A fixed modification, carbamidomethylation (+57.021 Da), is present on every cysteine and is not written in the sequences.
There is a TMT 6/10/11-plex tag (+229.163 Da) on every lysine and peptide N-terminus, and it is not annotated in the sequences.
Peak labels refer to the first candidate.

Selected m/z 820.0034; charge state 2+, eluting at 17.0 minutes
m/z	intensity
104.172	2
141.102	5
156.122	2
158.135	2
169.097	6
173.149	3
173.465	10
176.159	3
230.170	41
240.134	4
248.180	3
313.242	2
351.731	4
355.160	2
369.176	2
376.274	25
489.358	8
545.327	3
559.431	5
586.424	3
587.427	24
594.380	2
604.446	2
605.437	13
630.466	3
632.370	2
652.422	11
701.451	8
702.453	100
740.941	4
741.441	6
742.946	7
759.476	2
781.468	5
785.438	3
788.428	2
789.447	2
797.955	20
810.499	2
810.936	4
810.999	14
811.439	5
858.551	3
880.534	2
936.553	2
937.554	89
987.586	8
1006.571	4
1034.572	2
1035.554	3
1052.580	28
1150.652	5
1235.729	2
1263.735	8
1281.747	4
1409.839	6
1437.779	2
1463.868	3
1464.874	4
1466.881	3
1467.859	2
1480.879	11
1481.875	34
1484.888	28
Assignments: [(376.274, "y1"), (489.358, "y2"), (652.422, "y3"), (781.468, "y4"), (880.534, "y5"), (937.554, "y6"), (1052.580, "y7"), (587.427, "b1"), (702.453, "b2"), (759.476, "b3"), (858.551, "b4"), (987.586, "b5"), (1150.652, "b6"), (1263.735, "b7"), (632.370, "b7 2+"), (1034.572, "y7-H2O"), (1035.554, "y7-NH3"), (559.431, "a1"), (810.999, "precursor-H2O 2+"), (230.170, "whole tag")]
Proposed sequence: KN[+0.9840]GVEYLK
Certainty: very strong, 99%
Modifications: deamidation on N2
Backbone bonds with an ion: 7 of 7
Protein match: Dihydrolipoamide dehydrogenase (CTHT_0048590, G0SB20)
Species: Chaetomium thermophilum
Residues the ladder does not order: none

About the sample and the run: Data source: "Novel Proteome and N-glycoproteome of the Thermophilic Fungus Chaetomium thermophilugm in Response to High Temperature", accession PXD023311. Sample: Thermochaetoides thermophila. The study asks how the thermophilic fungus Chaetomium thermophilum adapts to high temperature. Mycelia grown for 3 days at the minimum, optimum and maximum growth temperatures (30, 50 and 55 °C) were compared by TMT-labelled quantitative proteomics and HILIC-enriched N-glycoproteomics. The sample: strain: CGMCC 3.17990; material: mycelium; medium: CCM medium; time: 3 days growth; temperature: 30, 50 and 55 °C mixed in one TMT set; fraction: 5. Proteins were subjected to digestion with trypsin. Instrument and fragmentation method: Q Exactive Plus, HCD.